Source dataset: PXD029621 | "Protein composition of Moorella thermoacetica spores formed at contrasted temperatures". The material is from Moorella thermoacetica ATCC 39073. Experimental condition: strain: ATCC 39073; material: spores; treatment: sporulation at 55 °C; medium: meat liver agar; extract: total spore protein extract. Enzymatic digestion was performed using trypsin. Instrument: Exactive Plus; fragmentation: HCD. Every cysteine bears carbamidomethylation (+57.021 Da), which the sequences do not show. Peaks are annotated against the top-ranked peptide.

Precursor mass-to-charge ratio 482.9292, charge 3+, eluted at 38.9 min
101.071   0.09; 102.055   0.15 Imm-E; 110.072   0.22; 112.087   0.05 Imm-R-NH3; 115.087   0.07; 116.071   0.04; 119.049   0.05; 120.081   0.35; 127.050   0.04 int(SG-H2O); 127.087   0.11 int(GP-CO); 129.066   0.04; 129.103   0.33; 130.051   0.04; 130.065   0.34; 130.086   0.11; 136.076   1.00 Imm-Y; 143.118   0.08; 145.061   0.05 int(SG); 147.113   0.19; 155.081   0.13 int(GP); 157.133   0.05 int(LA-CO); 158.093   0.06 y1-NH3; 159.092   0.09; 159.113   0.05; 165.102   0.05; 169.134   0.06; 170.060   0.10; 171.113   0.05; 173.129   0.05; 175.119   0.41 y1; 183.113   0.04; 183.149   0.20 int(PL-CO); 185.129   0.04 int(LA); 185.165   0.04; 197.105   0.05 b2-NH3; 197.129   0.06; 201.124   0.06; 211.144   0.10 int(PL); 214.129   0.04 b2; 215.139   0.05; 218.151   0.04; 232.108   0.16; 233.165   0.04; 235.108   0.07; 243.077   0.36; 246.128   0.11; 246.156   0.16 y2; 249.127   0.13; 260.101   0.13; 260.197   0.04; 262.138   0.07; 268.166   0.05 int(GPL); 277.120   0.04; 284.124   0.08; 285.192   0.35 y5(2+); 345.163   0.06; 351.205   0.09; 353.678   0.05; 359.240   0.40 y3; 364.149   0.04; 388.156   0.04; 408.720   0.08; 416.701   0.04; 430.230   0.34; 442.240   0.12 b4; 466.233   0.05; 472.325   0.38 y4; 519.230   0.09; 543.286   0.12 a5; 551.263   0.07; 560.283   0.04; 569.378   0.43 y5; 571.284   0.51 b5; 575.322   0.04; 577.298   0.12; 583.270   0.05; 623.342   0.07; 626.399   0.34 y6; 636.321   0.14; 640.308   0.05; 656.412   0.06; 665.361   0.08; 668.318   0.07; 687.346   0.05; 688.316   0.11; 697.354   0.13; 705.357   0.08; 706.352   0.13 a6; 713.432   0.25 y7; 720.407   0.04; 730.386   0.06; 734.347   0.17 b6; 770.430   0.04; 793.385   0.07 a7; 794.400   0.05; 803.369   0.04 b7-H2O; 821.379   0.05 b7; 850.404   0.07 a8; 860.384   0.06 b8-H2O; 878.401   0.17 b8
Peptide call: GRVEEYSGPLLAR, 0.99
Molecular formula: C63H103N19O20; Calculated mass: 1445.7627 Da; Precursor error: +2.1 ppm; Backbone bonds with an ion: 10 of 12; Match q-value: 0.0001; Observed mass: 1445.766 Da; Order not shown by the fragments: G1-R2, V3-E4